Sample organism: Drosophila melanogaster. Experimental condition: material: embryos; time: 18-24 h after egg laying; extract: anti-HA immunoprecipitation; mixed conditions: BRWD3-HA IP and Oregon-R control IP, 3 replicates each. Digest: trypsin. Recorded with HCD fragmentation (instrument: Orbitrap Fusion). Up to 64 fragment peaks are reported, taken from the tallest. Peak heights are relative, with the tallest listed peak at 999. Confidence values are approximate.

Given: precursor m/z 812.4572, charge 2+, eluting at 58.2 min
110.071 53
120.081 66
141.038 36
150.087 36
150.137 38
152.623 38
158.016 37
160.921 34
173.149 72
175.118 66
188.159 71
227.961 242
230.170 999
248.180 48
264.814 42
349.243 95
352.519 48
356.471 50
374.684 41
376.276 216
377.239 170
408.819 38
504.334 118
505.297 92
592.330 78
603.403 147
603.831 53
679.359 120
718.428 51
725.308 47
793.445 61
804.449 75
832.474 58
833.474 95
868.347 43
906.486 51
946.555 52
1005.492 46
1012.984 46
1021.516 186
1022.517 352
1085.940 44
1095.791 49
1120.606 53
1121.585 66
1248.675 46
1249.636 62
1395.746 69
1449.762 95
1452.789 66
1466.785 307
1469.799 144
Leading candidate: [TMT6plex]-FQSSLNDVQK[TMT6plex]
Match confidence: firm, 99%
Modifications: a TMT 6/10/11-plex tag on the N-terminus and a TMT 6/10/11-plex tag on K10; Theoretical neutral mass: 1622.9034 Da; Matched intensity: 46%; Backbone bonds with an ion: 9 of 9; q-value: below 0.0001; Source protein: GH01188p (Dmel\CG5886, Q9VBL3); Taxon: Drosophila melanogaster
Fragment ions: y1 +K[TMT6plex] (376.276), y2 +Q (504.334), y3 +V (603.403), y4 +D (718.428), y5 +N (832.474), b1 +[TMT6plex]-F (377.239), b2 +Q (505.297), b3 +S (592.330), b4 +S (679.359), b6 +LN (906.486), b7 +D (1021.516), a1 (349.243), Imm-F (120.081), cleaved tag (230.170)